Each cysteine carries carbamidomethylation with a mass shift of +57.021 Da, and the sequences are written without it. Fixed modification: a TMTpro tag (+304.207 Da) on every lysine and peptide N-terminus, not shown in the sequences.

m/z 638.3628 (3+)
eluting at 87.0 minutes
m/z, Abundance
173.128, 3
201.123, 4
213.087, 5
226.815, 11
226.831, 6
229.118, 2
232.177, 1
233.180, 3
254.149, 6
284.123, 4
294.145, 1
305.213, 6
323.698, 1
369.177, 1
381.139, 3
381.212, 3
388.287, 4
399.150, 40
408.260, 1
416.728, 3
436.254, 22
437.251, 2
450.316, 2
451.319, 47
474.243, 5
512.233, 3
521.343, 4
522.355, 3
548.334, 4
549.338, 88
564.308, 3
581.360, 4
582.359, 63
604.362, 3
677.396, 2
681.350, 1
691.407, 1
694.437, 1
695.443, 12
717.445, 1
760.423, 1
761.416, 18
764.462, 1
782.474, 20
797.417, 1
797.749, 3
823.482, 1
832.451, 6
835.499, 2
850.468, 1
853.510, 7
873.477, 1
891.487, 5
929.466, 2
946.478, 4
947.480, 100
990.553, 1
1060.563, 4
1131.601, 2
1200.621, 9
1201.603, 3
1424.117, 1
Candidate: MIPDADLASLMK (confident, 99%)
Modified residues: only the fixed ones | Error: +0.4 ppm | Matched intensity: 83% | Neutral mass: 1912.067 Da
Explained peaks:
- 451.319: y_1 +K
- 582.359: y_2 +M
- 695.443: y_3 +L
- 782.474: y_4 +S
- 853.510: y_5 +A
- 436.254: b_1 +M
- 549.338: b_2 +I
- 761.416: b_4 +PD
- 832.451: b_5 +A
- 947.480: b_6 +D
- 1060.563: b_7 +L
- 1131.601: b_8 +A
- 764.462: y_4-H2O
- 835.499: y_5-H2O
- 929.466: b_6-H2O
- 1200.621: b_9-H2O
- 408.260: a_1
- 521.343: a_2
- 173.128: SL-CO internal
- 201.123: SL internal
- 213.087: PD internal
- 229.118: DL internal
- 284.123: PDA internal
- 399.150: PDAD internal
- 512.233: PDADL internal
- 305.213: tag ion

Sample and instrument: Enzymatic digestion was performed using trypsin. The spectra were recorded on Orbitrap Fusion Lumos.